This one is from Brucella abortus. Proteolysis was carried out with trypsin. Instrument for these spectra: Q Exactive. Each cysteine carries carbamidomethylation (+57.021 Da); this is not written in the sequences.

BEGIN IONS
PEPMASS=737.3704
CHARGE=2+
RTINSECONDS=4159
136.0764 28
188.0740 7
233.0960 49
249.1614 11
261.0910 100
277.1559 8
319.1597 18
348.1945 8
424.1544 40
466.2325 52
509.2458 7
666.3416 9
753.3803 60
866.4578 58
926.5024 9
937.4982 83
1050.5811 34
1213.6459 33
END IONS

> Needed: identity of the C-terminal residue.
K = lysine.

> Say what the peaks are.
319.1597: y3+ +GDK, 466.2325: y4+ +F, 666.3416: y6+ +TV, 753.3803: y7+ +S, 866.4578: y8+ +L, 937.4982: y9+ +A, 1050.5811: y10+ +L, 1213.6459: y11+ +Y, 261.0910: b2+ +ME, 424.1544: b3+ +Y, 233.0960: a2+, 249.1614: internal-YL-CO, 277.1559: internal-YL, 348.1945: internal-YLA, 136.0764: imm(Y)

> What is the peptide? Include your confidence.
MEYLALSTVFGDK, 99%